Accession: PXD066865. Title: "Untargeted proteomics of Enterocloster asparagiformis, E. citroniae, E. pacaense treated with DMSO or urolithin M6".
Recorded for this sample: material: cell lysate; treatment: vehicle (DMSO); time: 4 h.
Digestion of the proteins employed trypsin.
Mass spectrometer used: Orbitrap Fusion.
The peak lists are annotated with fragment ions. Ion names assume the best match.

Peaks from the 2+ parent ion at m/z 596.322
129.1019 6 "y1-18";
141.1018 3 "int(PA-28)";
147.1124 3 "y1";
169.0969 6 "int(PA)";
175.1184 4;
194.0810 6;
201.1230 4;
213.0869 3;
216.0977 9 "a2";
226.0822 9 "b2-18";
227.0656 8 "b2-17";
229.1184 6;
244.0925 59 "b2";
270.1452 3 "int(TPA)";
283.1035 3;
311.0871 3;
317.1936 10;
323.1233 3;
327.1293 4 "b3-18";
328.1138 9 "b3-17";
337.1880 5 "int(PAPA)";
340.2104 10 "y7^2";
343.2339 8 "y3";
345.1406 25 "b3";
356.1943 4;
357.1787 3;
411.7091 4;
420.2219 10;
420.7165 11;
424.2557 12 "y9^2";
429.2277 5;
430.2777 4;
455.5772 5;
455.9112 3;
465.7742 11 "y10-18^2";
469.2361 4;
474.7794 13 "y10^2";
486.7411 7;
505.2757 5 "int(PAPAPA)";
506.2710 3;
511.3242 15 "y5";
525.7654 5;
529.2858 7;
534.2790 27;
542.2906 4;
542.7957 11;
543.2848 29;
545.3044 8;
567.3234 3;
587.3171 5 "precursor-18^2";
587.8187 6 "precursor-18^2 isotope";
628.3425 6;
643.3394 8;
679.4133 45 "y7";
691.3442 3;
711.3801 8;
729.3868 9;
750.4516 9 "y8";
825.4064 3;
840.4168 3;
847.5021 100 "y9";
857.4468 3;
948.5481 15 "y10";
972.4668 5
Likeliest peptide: NETPAPAPAPVK, very strong, 99%
PTMs: none
Chemical formula: C53H86N14O17
Theoretical neutral mass: 1190.6295 Da
Matched intensity: 62%
Bonds covered: 7 of 11
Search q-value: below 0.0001
Species: Enterocloster hominis
Precursor neutral mass: 1190.629 Da